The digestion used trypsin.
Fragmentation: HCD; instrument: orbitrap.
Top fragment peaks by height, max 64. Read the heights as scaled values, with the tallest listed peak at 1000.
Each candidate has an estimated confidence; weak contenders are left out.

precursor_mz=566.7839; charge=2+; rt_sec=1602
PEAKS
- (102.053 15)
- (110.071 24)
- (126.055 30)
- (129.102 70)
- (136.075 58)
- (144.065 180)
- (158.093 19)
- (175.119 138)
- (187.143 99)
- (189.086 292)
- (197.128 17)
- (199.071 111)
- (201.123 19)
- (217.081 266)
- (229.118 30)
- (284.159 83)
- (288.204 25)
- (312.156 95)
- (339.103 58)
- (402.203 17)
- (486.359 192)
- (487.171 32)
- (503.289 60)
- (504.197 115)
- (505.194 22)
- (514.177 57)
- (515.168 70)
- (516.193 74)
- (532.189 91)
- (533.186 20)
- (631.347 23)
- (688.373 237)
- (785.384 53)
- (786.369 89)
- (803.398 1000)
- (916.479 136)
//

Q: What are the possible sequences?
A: DTLDEDRLR - 0.99

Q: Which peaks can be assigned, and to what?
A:
803.398	y6
189.086	a2
217.081	b2
688.373	y5
175.119	y1
916.479	y7
199.071	b2-H2O
312.156	b3-H2O
786.369	y6-NH3
785.384	y6-H2O
229.118	internal LD
288.204	y2
201.123	internal LD-CO
158.093	y1-NH3
402.203	y6(2+)
102.053	imm. E

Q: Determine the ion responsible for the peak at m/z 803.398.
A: For m/z 803.398, the assignment is y6: the last 6 residues (DEDRLR), charge 1+.